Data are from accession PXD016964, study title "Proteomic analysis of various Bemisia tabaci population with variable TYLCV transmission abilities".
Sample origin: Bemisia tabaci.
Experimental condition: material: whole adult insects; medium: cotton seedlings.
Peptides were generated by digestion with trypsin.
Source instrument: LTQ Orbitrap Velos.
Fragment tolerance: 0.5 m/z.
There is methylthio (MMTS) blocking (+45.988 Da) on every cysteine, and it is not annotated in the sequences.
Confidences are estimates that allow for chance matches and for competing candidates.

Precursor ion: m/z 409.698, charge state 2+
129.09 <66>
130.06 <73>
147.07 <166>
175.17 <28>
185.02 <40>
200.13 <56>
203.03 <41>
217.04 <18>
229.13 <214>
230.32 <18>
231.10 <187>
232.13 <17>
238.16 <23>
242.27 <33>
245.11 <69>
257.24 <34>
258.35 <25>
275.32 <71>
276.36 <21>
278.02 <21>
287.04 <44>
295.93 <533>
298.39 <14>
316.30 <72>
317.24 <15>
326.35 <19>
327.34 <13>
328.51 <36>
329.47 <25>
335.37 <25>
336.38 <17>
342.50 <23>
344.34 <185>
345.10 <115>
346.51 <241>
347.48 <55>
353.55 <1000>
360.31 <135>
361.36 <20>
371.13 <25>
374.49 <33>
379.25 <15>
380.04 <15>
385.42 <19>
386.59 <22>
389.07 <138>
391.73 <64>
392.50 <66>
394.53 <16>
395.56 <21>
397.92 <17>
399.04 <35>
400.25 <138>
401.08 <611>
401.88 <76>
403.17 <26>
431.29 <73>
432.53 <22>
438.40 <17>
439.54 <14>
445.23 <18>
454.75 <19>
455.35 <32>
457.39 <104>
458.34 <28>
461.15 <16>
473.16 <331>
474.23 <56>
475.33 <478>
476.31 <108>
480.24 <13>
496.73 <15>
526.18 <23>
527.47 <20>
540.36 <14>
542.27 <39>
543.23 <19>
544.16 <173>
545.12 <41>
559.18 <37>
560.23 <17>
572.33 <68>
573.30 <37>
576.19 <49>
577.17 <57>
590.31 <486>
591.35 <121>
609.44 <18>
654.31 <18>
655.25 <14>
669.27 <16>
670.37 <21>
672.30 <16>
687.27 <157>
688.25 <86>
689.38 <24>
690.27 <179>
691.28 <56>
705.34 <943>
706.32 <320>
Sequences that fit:
1. [Acetyl]-ADDEAKK, 99%
Mods: acetylation on the N-terminus
Chemical formula: C33H55N9O15
Theoretical neutral mass: 817.3818 Da
Bonds covered: 6 of 6
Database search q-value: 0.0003
Source protein: Troponin I (BEMITA_LOCUS4324, A0A9P0CAL3)
Organism: Bemisia tabaci
Observed mass: 817.381 Da
Stretches of unproven order: none
Matched peaks: 147.07 = y1, 275.32 = y2, 475.33 = y4, 590.31 = y5, 295.93 = y5 2+, 705.34 = y6, 353.55 = y6 2+, 229.13 = b2, 473.16 = b4, 544.16 = b5, 129.09 = y1-H2O, 130.06 = y1-NH3, 257.24 = y2-H2O, 572.33 = y5-H2O, 687.27 = y6-H2O, 526.18 = b5-H2O, 401.08 = precursor-H2O 2+, 474.23 = b4 13C, 476.31 = y4 13C, 545.12 = b5 13C, 591.35 = y5 13C, 688.25 = y6-H2O 13C, 706.32 = y6 13C